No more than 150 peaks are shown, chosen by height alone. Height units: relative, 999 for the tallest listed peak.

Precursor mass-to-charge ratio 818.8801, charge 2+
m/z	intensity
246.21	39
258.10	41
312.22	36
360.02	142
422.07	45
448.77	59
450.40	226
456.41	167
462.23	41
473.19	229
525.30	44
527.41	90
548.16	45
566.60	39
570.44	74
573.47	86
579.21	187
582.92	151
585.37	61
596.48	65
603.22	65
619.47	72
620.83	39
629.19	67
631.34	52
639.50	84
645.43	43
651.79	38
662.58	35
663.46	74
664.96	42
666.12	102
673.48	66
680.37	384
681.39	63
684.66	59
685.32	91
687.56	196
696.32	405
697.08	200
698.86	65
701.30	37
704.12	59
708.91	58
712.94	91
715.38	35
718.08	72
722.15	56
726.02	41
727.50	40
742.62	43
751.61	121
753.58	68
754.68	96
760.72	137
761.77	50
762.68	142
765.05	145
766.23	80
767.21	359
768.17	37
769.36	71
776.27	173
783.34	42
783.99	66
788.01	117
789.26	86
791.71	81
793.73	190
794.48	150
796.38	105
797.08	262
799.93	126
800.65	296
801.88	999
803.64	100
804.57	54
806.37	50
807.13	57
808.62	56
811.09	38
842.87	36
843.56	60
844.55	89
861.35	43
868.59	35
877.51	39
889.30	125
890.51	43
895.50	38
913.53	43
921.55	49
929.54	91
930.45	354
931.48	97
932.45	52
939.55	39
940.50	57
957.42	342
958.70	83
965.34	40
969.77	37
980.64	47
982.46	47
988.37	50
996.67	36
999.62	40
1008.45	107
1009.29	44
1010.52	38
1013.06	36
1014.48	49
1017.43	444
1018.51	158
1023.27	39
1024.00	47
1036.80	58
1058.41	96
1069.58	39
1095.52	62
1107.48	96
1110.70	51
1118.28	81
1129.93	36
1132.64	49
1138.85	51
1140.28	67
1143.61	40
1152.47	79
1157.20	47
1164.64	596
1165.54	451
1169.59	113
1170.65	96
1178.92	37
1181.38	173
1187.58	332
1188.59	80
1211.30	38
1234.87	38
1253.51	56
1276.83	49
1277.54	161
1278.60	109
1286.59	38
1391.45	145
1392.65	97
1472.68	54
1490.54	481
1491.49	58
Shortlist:
- NMNLFSHITEC(pam)EK 75%
Assigned peaks: 246.21 = b2, 258.10 = y2-H2O, 360.02 = b3, 450.40 = y3, 473.19 = b4, 579.21 = y4, 582.92 = y9^2, 603.22 = b5-NH3, 639.50 = y10^2, 680.37 = y5, 681.39 = y5 13C, 696.32 = y11^2, 776.27 = y6-NH3, 844.55 = b7, 930.45 = y7, 931.48 = y7 13C, 940.50 = b8-NH3, 957.42 = b8, 1017.43 = y8, 1018.51 = y8 13C, 1058.41 = b9, 1164.64 = y9, 1165.54 = y9 13C, 1169.59 = b10-H2O, 1170.65 = b10-H2O 13C, 1187.58 = b10, 1188.59 = b10 13C, 1277.54 = y10, 1278.60 = y10 13C, 1391.45 = y11, 1472.68 = b12-H2O, 1490.54 = b12, 1491.49 = b12 13C

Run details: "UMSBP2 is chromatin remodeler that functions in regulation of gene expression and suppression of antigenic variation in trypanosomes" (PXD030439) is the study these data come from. The biological source of the sample is Trypanosoma brucei. Conditions of this sample: material: cell lysate; treatment: affinity pull-down with TbUMSBP2 bait; extract: high-salt eluate, SDS-PAGE gel band, tryptic digest. Proteolytic enzyme: trypsin. Instrument used: LTQ Orbitrap. Fragmentation used: CID. Fragment masses are of low resolution, good to about 0.5 m/z.